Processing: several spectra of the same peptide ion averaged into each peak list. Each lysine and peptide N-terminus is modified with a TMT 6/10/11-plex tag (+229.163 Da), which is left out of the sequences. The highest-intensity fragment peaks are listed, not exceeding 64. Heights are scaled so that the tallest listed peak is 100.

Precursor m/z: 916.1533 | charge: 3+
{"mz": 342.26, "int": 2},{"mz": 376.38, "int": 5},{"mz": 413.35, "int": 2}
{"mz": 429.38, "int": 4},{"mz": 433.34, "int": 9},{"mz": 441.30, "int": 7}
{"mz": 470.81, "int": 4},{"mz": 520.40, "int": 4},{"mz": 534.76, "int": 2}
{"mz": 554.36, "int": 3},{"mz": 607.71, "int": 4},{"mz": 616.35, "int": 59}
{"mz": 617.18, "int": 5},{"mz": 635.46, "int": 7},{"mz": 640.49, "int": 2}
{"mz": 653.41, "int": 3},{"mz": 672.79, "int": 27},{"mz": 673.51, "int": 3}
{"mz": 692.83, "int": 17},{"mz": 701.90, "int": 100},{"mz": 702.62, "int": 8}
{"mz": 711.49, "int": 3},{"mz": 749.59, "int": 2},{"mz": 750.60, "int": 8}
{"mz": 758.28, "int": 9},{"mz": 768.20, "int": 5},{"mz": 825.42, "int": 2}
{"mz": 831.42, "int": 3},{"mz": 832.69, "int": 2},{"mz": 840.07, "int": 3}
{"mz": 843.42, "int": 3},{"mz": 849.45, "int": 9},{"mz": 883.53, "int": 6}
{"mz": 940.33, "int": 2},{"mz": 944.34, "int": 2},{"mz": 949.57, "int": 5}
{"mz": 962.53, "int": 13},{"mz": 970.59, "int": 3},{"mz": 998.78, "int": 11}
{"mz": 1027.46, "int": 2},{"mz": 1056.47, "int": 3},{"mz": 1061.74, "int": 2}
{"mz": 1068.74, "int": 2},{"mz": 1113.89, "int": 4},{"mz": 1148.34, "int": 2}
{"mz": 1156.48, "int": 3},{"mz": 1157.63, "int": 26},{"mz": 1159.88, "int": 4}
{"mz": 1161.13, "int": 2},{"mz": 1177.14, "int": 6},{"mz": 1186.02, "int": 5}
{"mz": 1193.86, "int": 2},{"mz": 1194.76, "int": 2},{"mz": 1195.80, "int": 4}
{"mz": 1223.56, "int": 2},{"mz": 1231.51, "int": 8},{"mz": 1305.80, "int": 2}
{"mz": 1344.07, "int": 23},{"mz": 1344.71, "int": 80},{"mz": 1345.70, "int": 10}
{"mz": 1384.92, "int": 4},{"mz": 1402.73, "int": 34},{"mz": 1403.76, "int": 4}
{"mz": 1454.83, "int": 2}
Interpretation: AQPNANDQYLPPFVIVDDSGK
Estimated confidence: high, 99%
Alternatives: none
Calculated mass: 2745.4379 Da; Intensity explained: 79%; Bond coverage: 15 of 20; Order not shown by the fragments: A1-Q2, P3-N4, N6-Q8, P12-F13
Fragment matches: y(1) 376.38 | y(2) 433.34 | y(3) 520.40 | y(4) 635.46 | y(5) 750.60 | y(6) 849.45 | y(7) 962.53 | y(10) 1305.80 | y(10)++ 653.41 | y(11) 1402.73 | y(11)++ 701.90 | y(12)++ 758.28 | y(13)++ 840.07 | y(19)++ 1159.88 | b(2) 429.38 | b(4) 640.49 | b(5) 711.49 | b(8) 1068.74 | b(9) 1231.51 | b(9)++ 616.35 | b(10) 1344.71 | b(10)++ 672.79 | b(13)++ 843.42 | b(15)++ 949.57 | b(16)++ 998.78 | b(19)++ 1157.63 | y(11)-H2O++ 692.83 | b(20)-H2O++ 1177.14 | b(10) isotope 1345.70 | y(11) isotope 1403.76

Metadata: The sample analysed here came from Zea mays. Fragmentation method: CID. Fragment m/z values are accurate only to about 0.5.